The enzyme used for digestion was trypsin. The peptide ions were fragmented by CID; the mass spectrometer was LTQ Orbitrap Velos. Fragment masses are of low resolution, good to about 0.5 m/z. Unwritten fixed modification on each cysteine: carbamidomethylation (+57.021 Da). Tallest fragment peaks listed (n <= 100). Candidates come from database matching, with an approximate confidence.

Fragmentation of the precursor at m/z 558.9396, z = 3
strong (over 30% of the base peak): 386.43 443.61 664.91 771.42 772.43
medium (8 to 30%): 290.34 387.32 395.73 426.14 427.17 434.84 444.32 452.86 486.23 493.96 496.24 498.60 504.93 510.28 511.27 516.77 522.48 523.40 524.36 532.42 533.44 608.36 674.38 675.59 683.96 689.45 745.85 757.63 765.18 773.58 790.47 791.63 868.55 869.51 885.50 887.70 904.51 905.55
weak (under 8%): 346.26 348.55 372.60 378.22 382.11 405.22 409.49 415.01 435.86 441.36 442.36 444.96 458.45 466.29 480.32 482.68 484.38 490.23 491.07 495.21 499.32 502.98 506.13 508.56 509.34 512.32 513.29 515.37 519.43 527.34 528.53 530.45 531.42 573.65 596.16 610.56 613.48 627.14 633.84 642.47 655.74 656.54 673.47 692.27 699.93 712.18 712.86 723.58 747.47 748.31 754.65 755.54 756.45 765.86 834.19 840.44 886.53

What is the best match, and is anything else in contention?
KQAVDFTNPYYSNK
Reliability: 0.99
Runners-up: none

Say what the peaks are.
386.43 is y6^2; 395.73 is b7^2; 443.61 is y7^2; 452.86 is b8^2; 493.96 is y8^2; 511.27 is y4; 512.32 is y4 isotope; 674.38 is y5; 689.45 is b6; 765.18 is b13^2 or y13-18^2; 771.42 is y6; 772.43 is y6 isotope; 790.47 is b7; 791.63 is b7 isotope; 885.50 is y7; 904.51 is b8; 905.55 is b8 isotope

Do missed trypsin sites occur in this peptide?
1; cleavage was missed after K1.

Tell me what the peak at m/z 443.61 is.
Identity of m/z 443.61: y7^2 - the last 7 residues (NPYYSNK), charge 2+.